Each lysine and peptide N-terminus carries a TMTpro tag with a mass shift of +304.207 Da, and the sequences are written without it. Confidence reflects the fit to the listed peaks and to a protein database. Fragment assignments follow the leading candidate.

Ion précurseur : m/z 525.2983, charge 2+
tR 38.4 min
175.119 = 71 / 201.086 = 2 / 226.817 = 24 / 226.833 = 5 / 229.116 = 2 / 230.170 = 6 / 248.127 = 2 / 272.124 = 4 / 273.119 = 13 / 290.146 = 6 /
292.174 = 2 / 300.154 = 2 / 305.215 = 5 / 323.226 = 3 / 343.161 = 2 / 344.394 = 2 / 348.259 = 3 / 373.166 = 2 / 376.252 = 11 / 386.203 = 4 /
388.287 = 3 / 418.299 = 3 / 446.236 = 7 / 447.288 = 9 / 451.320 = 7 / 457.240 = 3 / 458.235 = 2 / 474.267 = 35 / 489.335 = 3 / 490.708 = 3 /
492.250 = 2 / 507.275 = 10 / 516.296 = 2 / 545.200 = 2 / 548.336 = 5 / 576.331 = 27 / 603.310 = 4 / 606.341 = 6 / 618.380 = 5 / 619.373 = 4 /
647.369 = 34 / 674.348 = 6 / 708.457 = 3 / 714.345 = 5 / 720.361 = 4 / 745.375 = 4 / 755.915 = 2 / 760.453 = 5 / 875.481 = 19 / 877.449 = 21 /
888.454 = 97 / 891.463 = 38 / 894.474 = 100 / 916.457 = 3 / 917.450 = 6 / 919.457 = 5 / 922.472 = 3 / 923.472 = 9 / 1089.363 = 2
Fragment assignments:
ion	m/z
y1	175.119
internal-AEA	272.124
y2-NH3	273.119
y2	290.146
internal-ALD	300.154
intact tag	305.215
a1	348.259
b1	376.252
y3-NH3	386.203
b2	447.288
y4-NH3	457.240
y4	474.267
precursor-H2O^2+	516.296
a3	548.336
b3	576.331
y5	603.310
a4	619.373
b4	647.369
y6	674.348
b5	760.453
b6	875.481
Candidate peptides:
1) AAEALDR 98%
PTMs: only the fixed ones
Elemental formula: C38[13C]7H77N11[15N]2O15
Monoisotopic mass: 1048.5838 Da
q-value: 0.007
Protein match: Uncharacterized protein (pilF, Q6MGU2)
Order not fixed by the main ion series: none

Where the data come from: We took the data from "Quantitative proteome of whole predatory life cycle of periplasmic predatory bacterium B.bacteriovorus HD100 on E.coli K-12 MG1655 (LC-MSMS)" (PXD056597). The analysed material came from Bdellovibrio bacteriovorus HD100. Experimental condition: strain: HD100 and K-12 MG1655; material: cell pellet; genotype: wild type; medium: Ca/HEPES buffer. Enzyme: trypsin. The mass spectrometer was Orbitrap Fusion Lumos.